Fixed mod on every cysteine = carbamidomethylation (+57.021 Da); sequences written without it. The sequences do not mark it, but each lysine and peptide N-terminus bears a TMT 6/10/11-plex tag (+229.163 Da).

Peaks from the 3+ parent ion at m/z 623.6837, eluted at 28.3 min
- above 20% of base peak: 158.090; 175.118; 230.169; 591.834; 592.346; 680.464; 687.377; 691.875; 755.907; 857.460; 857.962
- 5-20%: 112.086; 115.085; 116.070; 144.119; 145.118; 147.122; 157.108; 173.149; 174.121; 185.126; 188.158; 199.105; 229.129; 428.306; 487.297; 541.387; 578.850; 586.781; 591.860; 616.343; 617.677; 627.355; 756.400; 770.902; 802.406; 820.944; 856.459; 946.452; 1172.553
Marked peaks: 112.086 -> immonium R-NH3; 157.108 -> y1-H2O; 158.090 -> y1-NH3; 175.118 -> y1; 185.126 -> internal-LA; 229.129 -> y2-NH3; 230.169 -> intact tag; 428.306 -> b2; 487.297 -> y4; 541.387 -> b3; 586.781 -> y11 2+; 591.834 -> b9 2+; 616.343 -> y5; 617.677 -> parent-H2O 3+; 627.355 -> b10 2+; 680.464 -> b4-NH3; 687.377 -> y6; 691.875 -> b11 2+; 755.907 -> b12 2+; 770.902 -> y14 2+; 802.406 -> y7; 946.452 -> y9; 1172.553 -> y11
Peptide: VVLRPEGSDAEQLAR
Chance of being right: 0.99
Other contenders: -
Modified residues: only the fixed ones
Theoretical neutral mass: 1868.0319 Da
Matched intensity: 63%
Protein match: Mutant dextransucrase (HaLaN_09411, A0A699ZDD6)
Residues: 410-424
Precursor neutral mass: 1868.029 Da
Termini: one end was not made by the enzyme
Residues whose order the peaks leave open: P5-E6, G7-S8, L13-A14

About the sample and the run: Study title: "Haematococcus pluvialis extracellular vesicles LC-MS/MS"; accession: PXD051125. The sample: organism: Haematococcus pluvialis; material: extracellular vesicles from culture medium; treatment: high light (350 µmol/m2/s) and sodium acetate (45 mM) stress; extract: exosome protein extraction kit, tryptic peptides; method: TMT labelling, HPLC fractionation, LC-MS/MS. The sample was digested using trypsin.